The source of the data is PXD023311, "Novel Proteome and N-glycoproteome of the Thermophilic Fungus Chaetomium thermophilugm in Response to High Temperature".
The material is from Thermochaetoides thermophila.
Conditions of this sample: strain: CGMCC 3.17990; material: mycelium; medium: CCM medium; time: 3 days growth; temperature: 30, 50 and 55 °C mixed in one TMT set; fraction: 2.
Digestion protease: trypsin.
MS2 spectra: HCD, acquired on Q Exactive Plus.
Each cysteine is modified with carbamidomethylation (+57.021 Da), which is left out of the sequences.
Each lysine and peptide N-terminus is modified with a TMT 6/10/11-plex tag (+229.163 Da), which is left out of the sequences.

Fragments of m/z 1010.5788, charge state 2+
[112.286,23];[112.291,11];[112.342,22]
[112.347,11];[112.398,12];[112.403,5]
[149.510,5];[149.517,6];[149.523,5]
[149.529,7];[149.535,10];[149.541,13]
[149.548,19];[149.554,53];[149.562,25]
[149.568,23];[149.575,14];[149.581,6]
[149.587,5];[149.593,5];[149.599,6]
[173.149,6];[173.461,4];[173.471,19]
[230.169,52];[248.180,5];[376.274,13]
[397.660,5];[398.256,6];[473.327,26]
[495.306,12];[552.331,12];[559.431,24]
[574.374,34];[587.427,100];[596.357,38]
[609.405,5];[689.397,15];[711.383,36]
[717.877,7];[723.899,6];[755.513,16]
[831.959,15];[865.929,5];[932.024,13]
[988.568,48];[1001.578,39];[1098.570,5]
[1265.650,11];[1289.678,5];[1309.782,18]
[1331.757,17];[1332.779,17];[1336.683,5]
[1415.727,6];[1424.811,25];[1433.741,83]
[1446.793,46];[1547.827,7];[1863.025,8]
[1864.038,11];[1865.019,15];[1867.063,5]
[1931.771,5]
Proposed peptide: KPAPAATVDDTPK and a sodium ion in place of a proton (+21.982 Da), position not fixed by the fragments
P(correct): 90%
Organism: Chaetomium thermophilum
Ions assigned: [(230.17, "whole tag"), (376.27, "y1"), (473.33, "y2"), (559.43, "a1"), (574.37, "y3"), (587.43, "b1"), (711.38, "y4"), (723.90, "b10²⁺"), (755.51, "b3"), (1001.58, "prec-H2O²⁺"), (1265.65, "y10"), (1309.78, "b9"), (1336.68, "y11"), (1415.73, "y12-H2O"), (1433.74, "y12"), (1446.79, "b10"), (1547.83, "b11")]